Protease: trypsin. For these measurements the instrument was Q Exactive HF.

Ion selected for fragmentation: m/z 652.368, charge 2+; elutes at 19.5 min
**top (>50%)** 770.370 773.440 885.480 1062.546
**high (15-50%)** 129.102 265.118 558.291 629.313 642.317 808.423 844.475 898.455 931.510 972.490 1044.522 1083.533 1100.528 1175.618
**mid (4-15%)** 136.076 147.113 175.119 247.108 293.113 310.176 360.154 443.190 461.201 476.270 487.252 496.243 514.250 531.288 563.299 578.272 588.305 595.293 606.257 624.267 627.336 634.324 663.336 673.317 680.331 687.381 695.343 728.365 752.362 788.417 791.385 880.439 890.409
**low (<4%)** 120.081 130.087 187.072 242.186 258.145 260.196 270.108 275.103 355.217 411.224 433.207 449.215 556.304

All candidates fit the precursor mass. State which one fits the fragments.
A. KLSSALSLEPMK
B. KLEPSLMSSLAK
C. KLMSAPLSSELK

C
Matches among the b and y ions: 4 for A, 5 for B and 12 for C.

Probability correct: 0.99
Fragment matches: y1-H2O = 129.10, y1-NH3 = 130.09, y1 = 147.11, b2 = 242.19, y2 = 260.20, b3-H2O = 355.22, y4 = 476.27, b10-NH3^2 = 514.25, b5 = 531.29, y5 = 563.30, PLSSEL internal = 627.34, y7 = 773.44, y8 = 844.48, b9-NH3 = 898.46, y9 = 931.51, b10 = 1044.52, y10 = 1062.55, y11 = 1175.62